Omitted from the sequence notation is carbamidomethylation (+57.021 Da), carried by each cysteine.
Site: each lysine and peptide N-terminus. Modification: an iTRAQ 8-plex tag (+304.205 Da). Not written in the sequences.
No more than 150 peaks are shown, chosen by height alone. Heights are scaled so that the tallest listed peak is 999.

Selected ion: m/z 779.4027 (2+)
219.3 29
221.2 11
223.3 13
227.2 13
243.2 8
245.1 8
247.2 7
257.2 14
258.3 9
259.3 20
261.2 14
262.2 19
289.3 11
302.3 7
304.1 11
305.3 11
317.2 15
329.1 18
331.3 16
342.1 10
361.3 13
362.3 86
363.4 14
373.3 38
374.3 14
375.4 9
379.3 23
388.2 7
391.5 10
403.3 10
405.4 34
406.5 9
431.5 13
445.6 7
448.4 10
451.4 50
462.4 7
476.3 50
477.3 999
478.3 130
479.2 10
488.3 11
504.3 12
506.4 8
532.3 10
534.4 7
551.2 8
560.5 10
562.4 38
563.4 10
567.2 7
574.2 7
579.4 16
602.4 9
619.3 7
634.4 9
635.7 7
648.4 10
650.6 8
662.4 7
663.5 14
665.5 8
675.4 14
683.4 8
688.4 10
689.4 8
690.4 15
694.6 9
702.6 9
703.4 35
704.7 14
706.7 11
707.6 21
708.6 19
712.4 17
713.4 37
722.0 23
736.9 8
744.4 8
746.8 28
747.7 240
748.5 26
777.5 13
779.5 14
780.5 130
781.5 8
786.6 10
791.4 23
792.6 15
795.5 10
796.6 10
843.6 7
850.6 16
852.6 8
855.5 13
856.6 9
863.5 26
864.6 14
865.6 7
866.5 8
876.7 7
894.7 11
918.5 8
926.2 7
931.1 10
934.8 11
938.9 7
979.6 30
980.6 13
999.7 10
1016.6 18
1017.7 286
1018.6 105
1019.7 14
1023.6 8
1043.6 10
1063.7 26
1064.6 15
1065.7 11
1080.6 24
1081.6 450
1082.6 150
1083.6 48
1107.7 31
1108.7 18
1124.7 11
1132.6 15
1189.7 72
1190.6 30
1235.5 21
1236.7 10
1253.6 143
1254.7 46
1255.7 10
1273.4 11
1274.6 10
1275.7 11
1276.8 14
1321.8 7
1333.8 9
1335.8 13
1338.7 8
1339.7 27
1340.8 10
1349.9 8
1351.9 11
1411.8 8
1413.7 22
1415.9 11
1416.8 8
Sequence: GDPEM(ox)EQK
Est. probability: 99%
PTMs: oxidation on M5
Monoisotopic mass: 1556.7966 Da
Precursor error: -3.7 ppm
Share of listed intensity explained: 43%
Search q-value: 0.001
Neutral mass: 1556.791 Da
Interpreted peaks: 451.4: y1; 1081.6: y6; 362.3: b1; 477.3: b2; 703.4: b4; 979.6: b6; 1107.7: b7; 562.4: y2-NH3; 1063.7: y6-H2O; 363.4: b1+i; 478.3: b2+i; 563.4: y2-NH3+i; 980.6: b6+i; 1082.6: y6+i; 1108.7: b7+i

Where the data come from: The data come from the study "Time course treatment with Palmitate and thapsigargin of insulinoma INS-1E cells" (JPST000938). Sample: Rattus rattus. Experimental condition: material: INS-1E insulinoma cells; strain: INS-1E. enzyme=trypsin. Recorded with CID fragmentation (instrument: LTQ Orbitrap Velos). Expect fragment mass errors of up to 0.5 m/z.